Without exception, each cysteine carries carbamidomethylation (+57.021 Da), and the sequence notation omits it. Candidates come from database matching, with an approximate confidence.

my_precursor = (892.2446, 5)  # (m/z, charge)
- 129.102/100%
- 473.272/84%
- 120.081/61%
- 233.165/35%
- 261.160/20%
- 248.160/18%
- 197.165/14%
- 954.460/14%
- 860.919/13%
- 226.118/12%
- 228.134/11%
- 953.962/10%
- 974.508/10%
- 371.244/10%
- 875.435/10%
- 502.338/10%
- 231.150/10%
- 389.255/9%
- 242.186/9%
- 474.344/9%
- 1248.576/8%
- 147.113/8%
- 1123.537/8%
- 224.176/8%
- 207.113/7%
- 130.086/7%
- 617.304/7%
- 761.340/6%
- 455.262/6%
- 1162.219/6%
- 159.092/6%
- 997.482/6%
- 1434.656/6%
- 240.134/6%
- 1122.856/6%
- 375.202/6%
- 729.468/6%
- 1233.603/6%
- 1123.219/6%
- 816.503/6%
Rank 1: KLFIGGLSFETTDDSLREHFEKWGTLTDCVVMRDPQTK [good]
PTMs: only the fixed ones | Elemental formula: C197H306N52O62S2 | Error: +0.8 ppm | Backbone bonds with an ion: 13 of 37 | Protein match: Heterogeneous nuclear ribonucleoprotein A3 (HNRNPA3, P51991) | Residues: 36-73 | Residues whose order the peaks leave open: K1-L2, G5-L7, F9-K22, G24-D28, C29-V30, M32-D34, P35-Q36
Peak annotations: 147.113 = y1 | 248.160 = y2 | 473.272 = y4 | 875.435 = y7 | 974.508 = y8 | 1233.603 = y10 | 617.304 = y10^2 | 860.919 = y15^2 | 953.962 = y16^2 | 242.186 = b2 | 389.255 = b3 | 502.338 = b4 | 729.468 = b7 | 816.503 = b8 | 129.102 = y1-18 | 130.086 = y1-17 | 455.262 = y4-18 | 228.134 = y4-18^2 | 224.176 = b2-18 | 371.244 = b3-18 | 474.344 = a4 | 226.118 = internal PQ | 233.165 = internal LF-28 | 261.160 = internal LF | 375.202 = internal FIGG | 120.081 = immonium F | 159.092 = immonium W | 954.460 = y16^2 isotope

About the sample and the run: Taxonomy: Homo sapiens. Sample conditions: material: peripheral blood mononuclear cells; treatment: inflammatory stimulation; extract: nuclear proteins; method: Q Exactive LC-MS/MS. For digestion, trypsin was used. Fragmentation was carried out by HCD.